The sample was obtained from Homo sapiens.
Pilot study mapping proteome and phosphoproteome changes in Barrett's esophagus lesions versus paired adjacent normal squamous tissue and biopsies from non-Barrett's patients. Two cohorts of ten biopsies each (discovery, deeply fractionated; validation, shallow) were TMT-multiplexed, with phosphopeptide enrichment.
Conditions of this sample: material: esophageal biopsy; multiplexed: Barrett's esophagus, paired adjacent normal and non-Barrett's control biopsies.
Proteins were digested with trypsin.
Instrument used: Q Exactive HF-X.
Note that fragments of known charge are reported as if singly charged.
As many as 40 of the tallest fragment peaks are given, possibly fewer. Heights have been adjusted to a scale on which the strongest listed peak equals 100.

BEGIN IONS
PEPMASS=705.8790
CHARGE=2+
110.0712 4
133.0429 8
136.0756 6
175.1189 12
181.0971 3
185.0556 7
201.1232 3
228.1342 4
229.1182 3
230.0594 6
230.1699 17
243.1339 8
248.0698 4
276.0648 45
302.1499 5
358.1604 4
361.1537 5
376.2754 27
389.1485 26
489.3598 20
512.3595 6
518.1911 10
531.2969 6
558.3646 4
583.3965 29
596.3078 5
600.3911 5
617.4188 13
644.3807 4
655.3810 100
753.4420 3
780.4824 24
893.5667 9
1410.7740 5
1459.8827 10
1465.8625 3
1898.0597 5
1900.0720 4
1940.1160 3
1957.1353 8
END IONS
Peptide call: C(+57.02)DLEIYQLK(+229.16), probability 0.99
Molecular formula: C60[13C]4H104N13[15N]O19S; Precursor error: +0.5 ppm; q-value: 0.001; Protein's organism: Homo sapiens
Fragment assignments: 133.0429 -> a1, 136.0756 -> imm Y, 201.1232 -> internal-DL-28, 229.1182 -> internal-DL, 230.1699 -> tag ion, 243.1339 -> internal-LE, 248.0698 -> a2, 276.0648 -> b2, 358.1604 -> internal-DLE, 361.1537 -> a3, 376.2754 -> y1, 389.1485 -> b3, 489.3598 -> y2, 518.1911 -> b4, 600.3911 -> y3-17, 617.4188 -> y3, 780.4824 -> y4, 893.5667 -> y5